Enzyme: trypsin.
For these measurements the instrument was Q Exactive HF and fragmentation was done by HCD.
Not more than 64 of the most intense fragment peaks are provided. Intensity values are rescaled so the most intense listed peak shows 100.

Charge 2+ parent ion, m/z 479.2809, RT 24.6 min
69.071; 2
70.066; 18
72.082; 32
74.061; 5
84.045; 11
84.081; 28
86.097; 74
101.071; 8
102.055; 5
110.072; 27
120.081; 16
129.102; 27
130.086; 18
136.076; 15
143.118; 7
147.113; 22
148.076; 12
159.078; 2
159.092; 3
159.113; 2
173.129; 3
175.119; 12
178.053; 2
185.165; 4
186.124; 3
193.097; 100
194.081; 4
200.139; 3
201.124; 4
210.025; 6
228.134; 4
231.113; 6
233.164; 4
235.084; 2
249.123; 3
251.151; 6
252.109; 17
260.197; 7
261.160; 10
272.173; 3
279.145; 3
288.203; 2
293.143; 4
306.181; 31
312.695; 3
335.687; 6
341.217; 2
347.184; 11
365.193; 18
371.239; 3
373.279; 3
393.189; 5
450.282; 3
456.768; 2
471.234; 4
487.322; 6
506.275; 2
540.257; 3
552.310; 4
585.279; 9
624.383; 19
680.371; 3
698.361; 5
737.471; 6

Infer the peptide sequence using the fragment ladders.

The neutral mass of the precursor (m/z 479.2809, 2+) is 956.547 Da.

Here is the y series, read from the C-terminus and starting from water plus a proton (19.018):
y1 147.113: +128.095 = K
y2 260.197: +113.084 = L/I
y3 373.279: +113.082 = L/I
y4 487.322: +114.043 = N
y5 624.383: +137.061 = H
y6 737.471: +113.088 = L/I
The whole peptide (MH+) lies 220.08 above the last y ion, matching Y with the terminal +57.02

From a start of one proton (1.007), the b ions read from the N-terminal end:
b? 471.234: +470.227 = a gap, left open
b? 585.279: +114.045 = N
b? 698.361: +113.082 = L/I
From the final b ion to the full peptide (MH+, water subtracted): 241.18 = tentatively K + L/I, order unknown

The sequence assigned to this spectrum is (cam)-YIHNLLK, and its computed mass is 956.544 Da. The ladders do not distinguish L from I.

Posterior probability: 0.85
Matched peaks: 147.113 y(1); 260.197 y(2); 373.279 y(3); 487.322 y(4); 624.383 y(5); 312.695 y(5) 2+; 737.471 y(6); 471.234 b(3); 585.279 b(4); 293.143 b(4) 2+; 698.361 b(5); 129.102 y(1)-H2O; 130.086 y(1)-NH3; 193.097 a(1); 306.181 a(2); 200.139 int. NL-CO; 228.134 int. NL; 251.151 int. IH; 252.109 int. HN; 341.217 int. NLL; 365.193 int. IHN; 84.081 imm K-NH3; 86.097 imm L/I; 110.072 imm H; 136.076 imm Y